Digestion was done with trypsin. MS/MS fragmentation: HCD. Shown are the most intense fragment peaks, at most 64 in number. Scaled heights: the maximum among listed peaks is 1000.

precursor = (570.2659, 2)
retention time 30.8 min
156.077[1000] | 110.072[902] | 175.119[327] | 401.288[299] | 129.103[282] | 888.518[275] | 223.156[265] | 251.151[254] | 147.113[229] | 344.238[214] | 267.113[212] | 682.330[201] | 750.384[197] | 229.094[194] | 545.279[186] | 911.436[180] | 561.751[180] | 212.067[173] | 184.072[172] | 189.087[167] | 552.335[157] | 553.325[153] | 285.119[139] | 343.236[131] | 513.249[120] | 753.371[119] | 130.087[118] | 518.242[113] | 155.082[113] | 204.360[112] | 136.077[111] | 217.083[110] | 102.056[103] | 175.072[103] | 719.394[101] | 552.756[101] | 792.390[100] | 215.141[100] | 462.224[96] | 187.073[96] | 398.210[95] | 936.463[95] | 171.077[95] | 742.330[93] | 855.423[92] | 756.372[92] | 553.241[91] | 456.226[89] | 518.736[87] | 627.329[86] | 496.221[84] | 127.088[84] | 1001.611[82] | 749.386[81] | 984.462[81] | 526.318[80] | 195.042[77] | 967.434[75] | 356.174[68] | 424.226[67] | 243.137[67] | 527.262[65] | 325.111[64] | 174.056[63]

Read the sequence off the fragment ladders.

Neutral precursor mass: 1138.517 Da, from m/z 570.2659 at charge 2+.

y series, read from the C-terminus, starting from water plus a proton (19.018):
y1 156.077: +137.059 = H
y2 285.119: +129.042 = E
y3 398.210: +113.091 = L/I
y4 545.279: +147.069 = F
y5 682.330: +137.051 = H
y6 753.371: +71.041 = A
y8 911.436: +158.065 = possibly A + S, or G + T
The gap from the last y ion to the whole peptide (MH+) is 228.09, which corresponds to possibly M + P, or N + N

From a start of one proton (1.007), the b ions read from the N-terminal end:
b2 229.094: +228.087 = possibly M + P, or N + N
b(n) 742.330: +513.236 = a gap, not read here
b(n) 855.423: +113.093 = L/I
b(n) 984.462: +129.039 = E
Last b -> MH+ - H2O (whole peptide): 137.05 = H

Together the steps give [gap 228.087][gap 158.065]AHFLEH, with each open stretch written as its mass. Any L could be I.

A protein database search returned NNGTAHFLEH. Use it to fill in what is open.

NN weighs 228.086, for the gap of 228.087.
GT weighs 158.069, for the gap of 158.065.
Peptide mass: 1138.516 Da (calculated).

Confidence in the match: 99%
Labelled peaks: 156.08 y1, 110.07 Imm-H, 267.11 y2-H2O, 682.33 y5, 229.09 b2, 545.28 y4, 911.44 y8, 561.75 parent-NH3 2+, 212.07 b2-NH3, 285.12 y2, 513.25 y9 2+, 753.37 y6, 102.06 Imm-E, 215.14 LE-CO internal, 398.21 y3, 742.33 b7, 855.42 b8, 456.23 y8 2+, 984.46 b9, 967.43 b9-NH3, 356.17 AHF internal, 243.14 LE internal, 527.26 y4-H2O